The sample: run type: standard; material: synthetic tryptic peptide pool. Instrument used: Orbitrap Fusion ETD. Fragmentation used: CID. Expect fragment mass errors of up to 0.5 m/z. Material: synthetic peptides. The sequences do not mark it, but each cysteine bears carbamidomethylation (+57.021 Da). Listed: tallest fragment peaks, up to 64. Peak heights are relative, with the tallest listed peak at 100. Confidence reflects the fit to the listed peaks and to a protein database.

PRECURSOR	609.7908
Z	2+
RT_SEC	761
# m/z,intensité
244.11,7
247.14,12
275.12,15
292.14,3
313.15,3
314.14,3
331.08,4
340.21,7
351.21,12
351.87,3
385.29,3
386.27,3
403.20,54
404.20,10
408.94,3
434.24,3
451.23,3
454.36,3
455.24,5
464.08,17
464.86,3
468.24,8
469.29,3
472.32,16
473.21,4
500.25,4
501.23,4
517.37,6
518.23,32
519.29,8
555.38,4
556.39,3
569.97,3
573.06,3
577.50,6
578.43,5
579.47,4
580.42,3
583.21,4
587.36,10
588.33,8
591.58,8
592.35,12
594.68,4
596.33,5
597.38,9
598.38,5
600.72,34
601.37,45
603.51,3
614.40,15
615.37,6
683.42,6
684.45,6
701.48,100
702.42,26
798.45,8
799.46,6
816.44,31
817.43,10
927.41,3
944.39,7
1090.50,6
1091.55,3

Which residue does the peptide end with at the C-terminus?
Lysine (K).

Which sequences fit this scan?
[Gln->pyro-Glu]-QYQDSPNQKK
Probability: 99%
Lower-ranked matches: none

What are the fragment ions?
a2 247.14 | b2 275.12 | y6++ 351.21 | b3 or y3 403.20 | b4-H2O 500.25 | b4-NH3 501.23 | y4 517.37 | b4 518.23 | b4 M+1 519.29 | b5-H2O 587.36 | y5-NH3 597.38 | y5-NH3 M+1 598.38 | p-H2O++ 600.72 | y5 614.40 | y5 M+1 615.37 | y6-H2O 683.42 | y6 701.48 | y6 M+1 702.42 | y7-H2O 798.45 | y7 816.44 | y7 M+1 817.43 | b8 944.39 | y9-NH3 1090.50 | y9-NH3 M+1 1091.55

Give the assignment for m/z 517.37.
The identity of the m/z 517.37 peak is y4: the last 4 residues (NQKK), charge 1+.

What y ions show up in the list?
y4, y5, y6 and y7.

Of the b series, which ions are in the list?
b2, b4 and b8.